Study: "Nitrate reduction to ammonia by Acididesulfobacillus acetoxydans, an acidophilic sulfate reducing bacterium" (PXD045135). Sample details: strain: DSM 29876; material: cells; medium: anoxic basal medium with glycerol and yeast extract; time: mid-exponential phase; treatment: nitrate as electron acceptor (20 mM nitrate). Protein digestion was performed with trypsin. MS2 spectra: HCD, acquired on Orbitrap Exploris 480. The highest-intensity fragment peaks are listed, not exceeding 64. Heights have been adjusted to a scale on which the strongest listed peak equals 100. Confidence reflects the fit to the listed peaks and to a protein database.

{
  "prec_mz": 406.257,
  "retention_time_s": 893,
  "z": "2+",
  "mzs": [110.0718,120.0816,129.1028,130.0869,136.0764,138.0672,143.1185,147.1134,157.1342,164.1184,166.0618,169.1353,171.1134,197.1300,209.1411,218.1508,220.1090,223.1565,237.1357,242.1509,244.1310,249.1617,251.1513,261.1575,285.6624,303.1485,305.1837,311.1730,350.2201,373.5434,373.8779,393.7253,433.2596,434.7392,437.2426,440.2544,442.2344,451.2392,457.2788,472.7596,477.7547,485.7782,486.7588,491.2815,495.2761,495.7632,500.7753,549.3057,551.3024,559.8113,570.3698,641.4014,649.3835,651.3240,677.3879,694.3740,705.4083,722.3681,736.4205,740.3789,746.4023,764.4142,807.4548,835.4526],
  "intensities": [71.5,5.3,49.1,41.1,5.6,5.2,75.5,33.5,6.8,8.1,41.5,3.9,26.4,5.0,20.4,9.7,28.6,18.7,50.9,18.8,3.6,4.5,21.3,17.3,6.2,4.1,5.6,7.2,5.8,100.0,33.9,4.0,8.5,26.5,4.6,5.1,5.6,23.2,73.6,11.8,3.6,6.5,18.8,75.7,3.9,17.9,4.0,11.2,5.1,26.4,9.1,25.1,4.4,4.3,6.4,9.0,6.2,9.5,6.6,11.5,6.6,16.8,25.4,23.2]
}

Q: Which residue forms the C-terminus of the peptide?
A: Lysine, i.e. K.

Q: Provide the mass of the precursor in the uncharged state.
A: M = (m/z − 1.00728) × 2 = 810.499 Da.

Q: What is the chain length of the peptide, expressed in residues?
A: Residue count: 8.

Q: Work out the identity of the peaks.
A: y1 = 147.1134, y2 = 261.1575, y4 = 457.2788, y6 = 641.4014, b2 = 171.1134, b3 = 242.1509, y1-H2O = 129.1028, y1-NH3 = 130.0869, y2-NH3 = 244.1310, y4-NH3 = 440.2544, a2 = 143.1185, int(PVN) = 311.1730

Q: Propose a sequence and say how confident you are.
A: GIAIPVNK [firm, 99%]
Probably co-isolated: VHLYRPFSAK, 3+, precursor 406.57. Ions: y2 = 218.1508, b2 = 237.1357, y3 = 305.1837, b3 = 350.2201, y5 = 549.3057, y6 = 705.4083